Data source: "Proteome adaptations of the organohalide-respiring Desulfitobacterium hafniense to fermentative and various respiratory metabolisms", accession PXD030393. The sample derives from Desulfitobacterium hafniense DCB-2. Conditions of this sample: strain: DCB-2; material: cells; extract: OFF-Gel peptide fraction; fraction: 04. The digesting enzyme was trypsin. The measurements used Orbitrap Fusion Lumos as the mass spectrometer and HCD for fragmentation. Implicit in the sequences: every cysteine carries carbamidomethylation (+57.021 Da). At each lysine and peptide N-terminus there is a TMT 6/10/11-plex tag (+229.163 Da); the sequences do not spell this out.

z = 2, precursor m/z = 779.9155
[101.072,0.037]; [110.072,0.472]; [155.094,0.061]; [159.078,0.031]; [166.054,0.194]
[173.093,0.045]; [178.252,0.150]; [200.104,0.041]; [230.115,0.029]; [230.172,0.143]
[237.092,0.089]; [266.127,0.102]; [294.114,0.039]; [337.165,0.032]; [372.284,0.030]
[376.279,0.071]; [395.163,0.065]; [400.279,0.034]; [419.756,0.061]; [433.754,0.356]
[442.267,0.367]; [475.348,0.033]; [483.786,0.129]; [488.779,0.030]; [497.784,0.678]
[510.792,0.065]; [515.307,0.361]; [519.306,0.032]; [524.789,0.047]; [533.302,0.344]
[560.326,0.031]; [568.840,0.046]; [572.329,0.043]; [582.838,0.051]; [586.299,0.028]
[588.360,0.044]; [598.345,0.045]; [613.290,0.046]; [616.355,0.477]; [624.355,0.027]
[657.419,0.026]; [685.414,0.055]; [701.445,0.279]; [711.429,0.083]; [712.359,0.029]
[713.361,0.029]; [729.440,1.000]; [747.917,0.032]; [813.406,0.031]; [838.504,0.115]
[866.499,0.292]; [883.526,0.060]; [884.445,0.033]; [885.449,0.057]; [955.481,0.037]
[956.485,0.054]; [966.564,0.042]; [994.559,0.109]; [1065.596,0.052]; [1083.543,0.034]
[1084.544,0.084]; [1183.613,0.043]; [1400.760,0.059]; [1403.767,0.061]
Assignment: GLDTLHQAVTGAM[+15.9949]
Est. probability: 99%
Formula: C63[13C]4H112N17[15N]O22S; Share of listed intensity explained: 76%; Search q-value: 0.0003; Protein match: Ferredoxin (Dhaf_3879, B8FSA7); Protein's organism: Desulfitobacterium hafniense; Specificity: one end was not made by the enzyme; Residues whose order the peaks leave open: G1-L2
Marked peaks: y1 at 166.05, y2 at 237.09, y3 at 294.11, y4 at 395.16, b2 at 400.28, b3 at 515.31, b4 at 616.36, b5 at 729.44, b6 at 866.50, b6++ at 433.75, b7 at 994.56, b7++ at 497.78, b8 at 1065.60, b8++ at 533.30, b9++ at 582.84, y2-CH4SO at 173.09, y3-CH4SO at 230.12, b4-H2O at 598.35, b5-H2O at 711.43, b7-H2O++ at 488.78, b8-NH3++ at 524.79, b10-H2O++ at 624.36, a2 at 372.28, a4 at 588.36, a5 at 701.45, a6 at 838.50, a7 at 966.56, precursor-CH4SO++ at 747.92, int TG at 159.08, int QA at 200.10, int HQ at 266.13, int HQA at 337.17, Q immonium at 101.07, H immonium at 110.07, intact tag at 230.17